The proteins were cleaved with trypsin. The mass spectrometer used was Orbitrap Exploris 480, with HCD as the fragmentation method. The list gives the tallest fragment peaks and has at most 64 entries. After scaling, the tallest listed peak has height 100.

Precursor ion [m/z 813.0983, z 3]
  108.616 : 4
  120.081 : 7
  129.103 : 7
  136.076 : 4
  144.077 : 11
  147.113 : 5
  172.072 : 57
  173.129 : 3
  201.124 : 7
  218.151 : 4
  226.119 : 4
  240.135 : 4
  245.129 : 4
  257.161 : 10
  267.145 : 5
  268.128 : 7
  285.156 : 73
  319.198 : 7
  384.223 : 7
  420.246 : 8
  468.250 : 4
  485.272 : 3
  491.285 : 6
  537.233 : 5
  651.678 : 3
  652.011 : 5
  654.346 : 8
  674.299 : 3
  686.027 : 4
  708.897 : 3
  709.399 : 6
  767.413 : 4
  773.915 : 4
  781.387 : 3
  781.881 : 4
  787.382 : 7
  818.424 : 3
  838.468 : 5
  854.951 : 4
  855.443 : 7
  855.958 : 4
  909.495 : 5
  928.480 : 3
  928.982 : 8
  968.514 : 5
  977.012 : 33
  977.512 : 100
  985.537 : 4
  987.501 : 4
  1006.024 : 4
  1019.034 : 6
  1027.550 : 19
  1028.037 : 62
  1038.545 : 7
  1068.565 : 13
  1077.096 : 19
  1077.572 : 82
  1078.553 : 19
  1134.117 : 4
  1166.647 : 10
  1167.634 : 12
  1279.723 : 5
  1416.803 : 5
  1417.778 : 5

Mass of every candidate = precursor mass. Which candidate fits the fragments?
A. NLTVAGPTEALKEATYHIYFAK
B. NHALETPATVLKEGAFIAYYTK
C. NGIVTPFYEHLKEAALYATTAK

Selected: C, NGIVTPFYEHLKEAALYATTAK.

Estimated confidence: 99%
Peak identities:
* 285.156 = b3
* 172.072 = b2
* 977.012 = y17++
* 1068.565 = y19-NH3++
* 144.077 = a2
* 257.161 = a3
* 1166.647 = y11
* 654.346 = y6
* 420.246 = y4
* 120.081 = Imm-F
* 1038.545 = y10
* 384.223 = b4
* 319.198 = y3
* 129.103 = y1-H2O
* 268.128 = b3-NH3
* 787.382 = internal-PFYEHL
* 201.124 = y2-NH3
* 491.285 = y5
* 1279.723 = y12
* 267.145 = b3-H2O
* 838.468 = y8
* 537.233 = internal-PFYE
* 147.113 = y1
* 136.076 = Imm-Y
* 218.151 = y2
* 245.129 = internal-PF
* 854.951 = y15++
* 468.250 = b5-NH3
* 674.299 = internal-PFYEH
* 928.480 = y16++
* 708.897 = y13++
* 485.272 = b5